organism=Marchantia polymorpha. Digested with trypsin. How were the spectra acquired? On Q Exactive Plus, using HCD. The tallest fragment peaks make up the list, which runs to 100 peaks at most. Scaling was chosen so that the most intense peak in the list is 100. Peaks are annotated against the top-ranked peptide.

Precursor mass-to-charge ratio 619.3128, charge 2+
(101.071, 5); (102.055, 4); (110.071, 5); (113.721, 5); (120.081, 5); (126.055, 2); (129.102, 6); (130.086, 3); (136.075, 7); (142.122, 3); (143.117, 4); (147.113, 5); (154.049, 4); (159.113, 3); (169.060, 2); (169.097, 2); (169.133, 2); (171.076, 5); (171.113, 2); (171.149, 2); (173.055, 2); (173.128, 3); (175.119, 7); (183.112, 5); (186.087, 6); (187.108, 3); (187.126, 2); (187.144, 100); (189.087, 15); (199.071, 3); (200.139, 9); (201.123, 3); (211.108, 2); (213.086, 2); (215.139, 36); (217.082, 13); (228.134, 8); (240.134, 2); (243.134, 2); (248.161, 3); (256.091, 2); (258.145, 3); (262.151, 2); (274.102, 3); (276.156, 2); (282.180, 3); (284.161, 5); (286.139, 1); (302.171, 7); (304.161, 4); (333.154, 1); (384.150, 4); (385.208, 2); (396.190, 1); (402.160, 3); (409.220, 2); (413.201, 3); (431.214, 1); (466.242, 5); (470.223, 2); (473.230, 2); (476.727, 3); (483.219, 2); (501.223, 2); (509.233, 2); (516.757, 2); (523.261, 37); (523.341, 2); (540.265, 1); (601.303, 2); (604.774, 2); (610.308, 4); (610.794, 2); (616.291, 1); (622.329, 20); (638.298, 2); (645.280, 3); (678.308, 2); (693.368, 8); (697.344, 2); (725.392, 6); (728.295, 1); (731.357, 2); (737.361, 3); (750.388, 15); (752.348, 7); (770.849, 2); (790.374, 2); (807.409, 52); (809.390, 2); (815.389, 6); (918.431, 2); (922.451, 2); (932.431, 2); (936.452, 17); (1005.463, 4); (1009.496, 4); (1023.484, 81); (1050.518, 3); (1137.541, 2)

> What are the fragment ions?
102.055 imm. E, 120.081 imm. F, 143.117 int. AV-CO, 171.113 int. AV, 173.128 int. LS-CO, 175.119 y1, 183.112 int. LS-H2O, 186.087 int. GGA, 187.144 a2, 189.087 int. SE-CO, 199.071 int. SE-H2O, 201.123 int. LS, 215.139 b2, 217.082 int. SE, 228.134 int. GAV, 256.091 int. SEG-H2O, 262.151 y2, 274.102 int. SEG, 284.161 b3-H2O, 302.171 b3, 409.220 y3, 413.201 b4-H2O, 431.214 b4, 466.242 y4, 470.223 b5-H2O, 523.261 y5, 610.308 precursor-H2O++, 610.794 precursor-NH3++, 616.291 b7, 622.329 y6, 693.368 y7, 697.344 b8-H2O, 750.388 y8, 807.409 y9, 936.452 y10, 1023.484 y11

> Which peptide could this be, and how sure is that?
{"TLSEGGAVGGFSR": "almost certain"}

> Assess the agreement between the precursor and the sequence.
From the calculated m/z, 619.3122, an error of +1.0 ppm follows.